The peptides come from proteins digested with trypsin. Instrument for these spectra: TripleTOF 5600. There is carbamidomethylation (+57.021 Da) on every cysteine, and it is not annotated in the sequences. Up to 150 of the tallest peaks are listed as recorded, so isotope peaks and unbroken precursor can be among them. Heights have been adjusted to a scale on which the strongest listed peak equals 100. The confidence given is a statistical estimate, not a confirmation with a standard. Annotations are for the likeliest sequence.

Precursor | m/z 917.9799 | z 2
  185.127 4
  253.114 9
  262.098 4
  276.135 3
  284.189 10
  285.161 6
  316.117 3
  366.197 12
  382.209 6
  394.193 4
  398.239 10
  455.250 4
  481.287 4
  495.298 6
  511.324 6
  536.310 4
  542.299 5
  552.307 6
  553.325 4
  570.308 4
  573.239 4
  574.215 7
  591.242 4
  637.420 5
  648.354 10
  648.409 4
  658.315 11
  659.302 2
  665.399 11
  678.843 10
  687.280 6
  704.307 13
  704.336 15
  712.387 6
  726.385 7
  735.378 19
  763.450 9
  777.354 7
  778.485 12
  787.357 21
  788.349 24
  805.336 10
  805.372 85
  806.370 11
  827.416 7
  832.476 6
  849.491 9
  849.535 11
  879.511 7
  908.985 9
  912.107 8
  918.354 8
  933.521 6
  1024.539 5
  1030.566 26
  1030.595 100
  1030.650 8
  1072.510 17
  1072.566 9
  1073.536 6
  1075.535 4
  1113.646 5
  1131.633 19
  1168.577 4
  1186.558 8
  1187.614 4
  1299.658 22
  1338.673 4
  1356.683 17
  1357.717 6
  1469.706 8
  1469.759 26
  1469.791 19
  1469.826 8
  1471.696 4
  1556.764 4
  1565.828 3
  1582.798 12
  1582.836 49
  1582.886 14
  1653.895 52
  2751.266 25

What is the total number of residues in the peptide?
Length: 17 residues.

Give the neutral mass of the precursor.
Computed: 1833.945 Da. Method: (m/z − 1.00728) × 2.

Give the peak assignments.
* 185.127 = IA internal
* 253.114 = y(2)
* 276.135 = b(2)
* 316.117 = ADE internal
* 366.197 = y(3)
* 382.209 = PGIN internal
* 398.239 = GINL internal
* 495.298 = PGINL internal
* 536.310 = y(5)
* 552.307 = PGINLG internal
* 573.239 = b(5)-H2O
* 574.215 = b(5)-NH3
* 591.242 = b(5)
* 687.280 = b(6)-NH3
* 704.336 = b(6)
* 763.450 = y(7)
* 787.357 = b(7)-H2O
* 788.349 = b(7)-NH3
* 805.372 = b(7)
* 806.370 = b(7) M+1
* 908.985 = prec-H2O²⁺
* 933.521 = y(9)
* 1030.595 = y(10)
* 1072.510 = b(10)
* 1113.646 = y(11)-H2O
* 1131.633 = y(11)
* 1168.577 = b(11)-H2O
* 1186.558 = b(11)
* 1299.658 = b(12)
* 1338.673 = b(13)-H2O
* 1356.683 = b(13)
* 1469.759 = b(14)
* 1565.828 = b(15)-NH3
* 1582.836 = b(15)
* 1653.895 = b(16)

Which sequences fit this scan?
1) QFADELTPGINLGLIAY	99%

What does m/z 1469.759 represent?
The peak at m/z 1469.759 is assigned to b(14), which represents the first 14 residues (QFADELTPGINLGL), charge 1+.

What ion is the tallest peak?
It is y(10) at m/z 1030.595: the last 10 residues (PGINLGLIAY), charge 1+.